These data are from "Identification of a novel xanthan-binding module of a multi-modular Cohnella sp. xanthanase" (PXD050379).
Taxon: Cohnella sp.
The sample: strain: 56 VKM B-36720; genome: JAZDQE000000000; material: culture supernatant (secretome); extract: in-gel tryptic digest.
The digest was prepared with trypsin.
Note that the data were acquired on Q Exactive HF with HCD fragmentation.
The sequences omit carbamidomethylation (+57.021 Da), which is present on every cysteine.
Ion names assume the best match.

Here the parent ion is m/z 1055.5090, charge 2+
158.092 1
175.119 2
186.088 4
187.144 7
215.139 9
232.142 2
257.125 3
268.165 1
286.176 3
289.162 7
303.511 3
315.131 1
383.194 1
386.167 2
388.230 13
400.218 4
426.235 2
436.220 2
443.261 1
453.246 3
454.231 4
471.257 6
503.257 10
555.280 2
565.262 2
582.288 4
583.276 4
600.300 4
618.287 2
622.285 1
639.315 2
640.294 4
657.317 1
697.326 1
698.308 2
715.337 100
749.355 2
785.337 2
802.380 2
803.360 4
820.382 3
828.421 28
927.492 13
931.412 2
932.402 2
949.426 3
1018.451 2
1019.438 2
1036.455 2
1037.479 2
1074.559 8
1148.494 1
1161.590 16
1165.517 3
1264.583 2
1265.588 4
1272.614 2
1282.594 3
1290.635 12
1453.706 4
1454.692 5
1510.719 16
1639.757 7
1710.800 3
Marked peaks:
  175.119 y1
  232.142 y2
  289.162 y3
  388.230 y4
  503.257 y5
  618.287 y6
  715.337 y7
  828.421 y8
  927.492 y9
  1074.559 y10
  1161.590 y11
  1290.635 y12
  1453.706 y13
  1510.719 y14
  1639.757 y15
  1710.800 y16
  215.139 b2
  286.176 b3
  400.218 b4
  471.257 b5
  600.300 b6
  657.317 b7
  820.382 b8
  949.426 b9
  1036.455 b10
  1282.594 b12
  158.092 y1-NH3
  697.326 y7-H2O
  698.308 y7-NH3
  1272.614 y12-H2O
  268.165 b3-H2O
  383.194 b4-NH3
  453.246 b5-H2O
  454.231 b5-NH3
  582.288 b6-H2O
  583.276 b6-NH3
  639.315 b7-H2O
  640.294 b7-NH3
  802.380 b8-H2O
  803.360 b8-NH3
  931.412 b9-H2O
  932.402 b9-NH3
  1018.451 b10-H2O
  1019.438 b10-NH3
  1165.517 b11-H2O
  1264.583 b12-H2O
  187.144 a2
  443.261 a5
  186.088 int. AN
  257.125 int. ANA
  315.131 int. NAE
  386.167 int. ANAE
Putative IDs:
1. TLANAEGYESFVIPDDVGGR: 0.99
PTMs: none | Theoretical neutral mass: 2109.0015 Da | Share of listed intensity explained: 92% | Observed mass: 2109.003 Da